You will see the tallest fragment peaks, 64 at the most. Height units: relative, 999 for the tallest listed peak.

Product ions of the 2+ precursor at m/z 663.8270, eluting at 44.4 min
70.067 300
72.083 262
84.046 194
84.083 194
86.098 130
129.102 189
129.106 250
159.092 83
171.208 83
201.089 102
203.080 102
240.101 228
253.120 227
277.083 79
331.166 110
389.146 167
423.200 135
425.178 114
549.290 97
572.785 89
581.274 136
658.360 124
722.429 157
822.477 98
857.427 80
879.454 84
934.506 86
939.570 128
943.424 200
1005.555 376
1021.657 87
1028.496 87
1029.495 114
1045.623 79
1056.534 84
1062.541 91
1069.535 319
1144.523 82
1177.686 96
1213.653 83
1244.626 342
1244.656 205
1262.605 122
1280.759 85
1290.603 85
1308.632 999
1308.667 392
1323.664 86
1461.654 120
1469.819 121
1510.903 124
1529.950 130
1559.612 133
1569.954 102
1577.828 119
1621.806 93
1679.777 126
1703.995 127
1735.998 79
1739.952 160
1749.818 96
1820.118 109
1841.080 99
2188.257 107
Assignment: QEAEM(ox)LRSISF (0.90)
Share of listed intensity explained: 16%; Bond coverage: 4 of 10; From protein: Cleavage stimulation factor subunit 1 (CSTF1, Q05048); Residues: 215-225; Stretches of unproven order: Q1-E2, A3-M5, L6-I9
Explained peaks:
* 1069.535 = y9
* 240.101 = b2-H2O
* 253.120 = y2
* 943.424 = b8-H2O
* 722.429 = y6
* 581.274 = b10++
* 86.098 = Imm-L/I
* 1056.534 = b9-H2O
* 1144.523 = b10-NH3

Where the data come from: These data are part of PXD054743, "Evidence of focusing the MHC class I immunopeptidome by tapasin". The material is from Homo sapiens. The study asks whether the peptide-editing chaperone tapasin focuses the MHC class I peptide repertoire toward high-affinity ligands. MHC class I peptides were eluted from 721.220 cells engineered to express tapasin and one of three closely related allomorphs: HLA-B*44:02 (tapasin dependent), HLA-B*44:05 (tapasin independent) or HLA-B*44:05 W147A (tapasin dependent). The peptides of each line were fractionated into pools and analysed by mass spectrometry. Recorded for this sample: strain: LCL 721.220; material: B-lymphoblast cell line; genotype: HLA-B*44:02 with tapasin; extract: MHC class I immunoaffinity purified peptides, acid eluted; fraction: 5. Keep in mind that nobody digested this sample with a protease before measuring it. Spectra from TripleTOF 5600.